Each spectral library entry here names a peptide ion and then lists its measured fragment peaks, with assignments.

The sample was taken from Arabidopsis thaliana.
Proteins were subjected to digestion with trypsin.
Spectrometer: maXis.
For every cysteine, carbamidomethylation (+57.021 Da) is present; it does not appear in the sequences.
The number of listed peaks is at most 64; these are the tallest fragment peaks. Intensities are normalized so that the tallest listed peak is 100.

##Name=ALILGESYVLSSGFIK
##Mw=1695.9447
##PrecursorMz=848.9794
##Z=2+
#Ion m/z  Height  Ion
215.14  25
228.13  18
233.17  46
245.08  16
261.16  38
263.10  19
298.21  35  b3
342.21  15
355.24  18
362.21  16
376.19  19
388.12  24
392.14  35
411.29  15
438.23  72
439.26  26
459.22  16
484.23  15
505.23  46
516.24  16
524.21  18
528.24  30
551.32  66  y5
560.34  15
567.34  18
571.31  23
590.32  18
624.30  18
625.26  15
638.29  24
638.35  44  y6
650.39  29
652.29  24
655.33  27
670.32  24
729.32  17
737.42  85
751.44  44  y7
759.35  16
795.40  19
832.40  22
832.44  25
839.42  16
843.42  18
846.37  19
858.49  17
937.54  87
1013.57  23  y9
1051.58  41
1053.49  18
1094.56  15
1100.59  73  y10
1109.54  17
1117.58  25
1152.55  18
1194.55  23
1198.66  79
1211.63  18  y11-18
1229.63  25  y11
1286.66  100  y12
1399.75  82  y13
1424.71  25
1442.71  57
1444.72  26
Posterior probability: 0.99

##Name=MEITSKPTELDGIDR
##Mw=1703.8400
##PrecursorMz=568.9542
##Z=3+
#Ion m/z  Height  Ion
233.09  21  a2
240.13  7
261.09  23  b2
317.18  9  TSK internal
326.17  10
365.17  15
369.19  7
395.20  7
415.21  7
417.20  9
429.20  9
454.23  6
456.25  9
460.25  41  y4
487.26  7
489.27  7
499.25  8  y9-18^2
499.30  7
508.26  8  y9^2
518.30  11
525.28  9
549.27  14
557.32  9
557.83  14
566.29  12
566.32  18
566.34  22
567.28  36
570.85  11
572.31  14  y10^2
575.28  37  y5
577.81  9
608.28  7
615.82  7  y11^2
616.31  8
621.28  12
621.33  9
646.37  13
657.83  9  y12-17^2
666.34  21  y12^2
670.33  8
688.36  16  y6
713.39  12
720.35  7
722.89  17  y13^2
749.43  7
786.33  11
787.40  10  b7
791.41  21
796.39  6
815.28  11
831.42  9
878.42  7
879.40  7
883.42  7
918.38  7
918.46  18  y8
921.44  6
928.36  12
937.48  8
997.48  10
1015.51  100  y9
1018.49  8
1033.41  7
Posterior probability: 0.99

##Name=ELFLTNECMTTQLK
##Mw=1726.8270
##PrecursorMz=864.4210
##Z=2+
#Ion m/z  Height  Ion
233.17  19
243.13  46  b2
260.20  28  y2
263.14  46
302.20  17
304.16  16
314.14  45
331.15  16
344.20  16
357.19  19
369.21  16
372.19  25  b3-18
387.19  17
390.20  67  b3
433.18  19
457.28  20
458.21  20
477.19  22
487.29  17
503.29  20  b4
505.27  17
586.33  17  b5-18
588.25  22
590.29  38
590.35  41  y5
613.35  19
617.32  31
635.31  19
657.37  23
670.32  22
703.37  34
743.36  25  y12^2
757.36  19
780.33  16
787.35  20
804.42  20
805.27  16
813.88  20
830.40  16
835.39  35
838.38  19
845.44  23
852.39  19
853.45  43
855.92  25  prec-17^2
861.43  74
861.49  24
861.76  19
862.04  60
862.40  19
862.46  57
867.39  40
881.42  38  y7
935.46  16
1009.46  52
1021.49  50
1024.96  18
1034.50  17
1124.51  84  y9
1128.59  17
1134.58  33
1208.53  22  y10-17
1225.56  100  y10
1338.64  25  y11
Posterior probability: 0.99